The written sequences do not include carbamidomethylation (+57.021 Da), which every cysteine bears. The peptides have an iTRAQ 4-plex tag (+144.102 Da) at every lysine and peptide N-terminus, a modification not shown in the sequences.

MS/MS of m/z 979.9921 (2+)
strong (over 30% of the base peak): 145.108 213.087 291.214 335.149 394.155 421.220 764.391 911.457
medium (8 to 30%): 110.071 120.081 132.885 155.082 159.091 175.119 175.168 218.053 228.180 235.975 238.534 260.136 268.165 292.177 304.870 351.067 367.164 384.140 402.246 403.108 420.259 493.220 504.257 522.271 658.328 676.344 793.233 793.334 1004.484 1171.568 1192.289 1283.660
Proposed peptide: FETPGIMQFTNEEK
Confidence in the match: almost certain, 99%
Modifications: only the fixed ones | Chemical formula: C82[13C]6H135N19[15N]2O27S | Error: -0.1 ppm | Backbone bonds with an ion: 8 of 13 | Protein: 2-oxoglutarate dehydrogenase complex component E1 (Ogdh, Q60597) | Neutral mass: 1957.970 Da | Residues the ladder does not order: P4-G5, I6-Q8, T10-E12
What each peak is: 120.081 is imm F, 145.108 is tag ion, 155.082 is internal PG, 268.165 is internal PGI, 291.214 is y1, 292.177 is b1, 402.246 is y2-H2O, 420.259 is y2, 421.220 is b2, 504.257 is b3-H2O, 522.271 is b3, 658.328 is b5-H2O, 676.344 is b5, 764.391 is y5, 911.457 is y6, 1283.660 is y9

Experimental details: Taxonomy: Mus musculus. The protease used was trypsin. The instrument was Q Exactive.